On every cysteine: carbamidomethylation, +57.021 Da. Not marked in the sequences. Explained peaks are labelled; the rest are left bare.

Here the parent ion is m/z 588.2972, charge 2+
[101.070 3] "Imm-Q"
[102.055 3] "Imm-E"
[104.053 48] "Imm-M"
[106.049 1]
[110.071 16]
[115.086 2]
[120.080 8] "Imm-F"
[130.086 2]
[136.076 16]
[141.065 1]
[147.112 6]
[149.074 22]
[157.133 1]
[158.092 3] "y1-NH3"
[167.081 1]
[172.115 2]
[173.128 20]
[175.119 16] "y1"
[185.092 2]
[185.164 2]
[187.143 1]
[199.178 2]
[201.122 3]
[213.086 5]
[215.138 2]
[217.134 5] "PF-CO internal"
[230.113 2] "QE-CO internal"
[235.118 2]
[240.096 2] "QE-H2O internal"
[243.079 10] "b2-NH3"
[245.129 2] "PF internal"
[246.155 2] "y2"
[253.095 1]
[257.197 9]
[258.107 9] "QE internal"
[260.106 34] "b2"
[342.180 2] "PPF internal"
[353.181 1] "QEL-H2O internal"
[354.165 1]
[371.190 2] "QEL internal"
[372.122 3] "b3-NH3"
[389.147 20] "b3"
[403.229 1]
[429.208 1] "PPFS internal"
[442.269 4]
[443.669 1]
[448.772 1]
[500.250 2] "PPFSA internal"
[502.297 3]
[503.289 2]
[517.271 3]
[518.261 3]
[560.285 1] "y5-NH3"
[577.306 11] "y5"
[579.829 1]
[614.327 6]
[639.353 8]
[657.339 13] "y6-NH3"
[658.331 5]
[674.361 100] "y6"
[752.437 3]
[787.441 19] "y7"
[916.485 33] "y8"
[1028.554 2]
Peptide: MQELPPFSAR (prob. 0.99)
PTMs: none
Theoretical neutral mass: 1174.5805 Da
Mass error: -0.5 ppm
Intensity explained: 68%
Bonds covered: 6 of 9
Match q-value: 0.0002
Protein match: Uncharacterized protein (HMPREF9195_00560, A0AA87NNN3)
Protein positions: 71-80
Measured neutral mass: 1174.580 Da

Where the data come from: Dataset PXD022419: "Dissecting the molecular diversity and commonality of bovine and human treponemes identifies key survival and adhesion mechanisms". The sample: material: cell pellet. Proteolysis was carried out with trypsin. For these measurements the instrument was Q Exactive.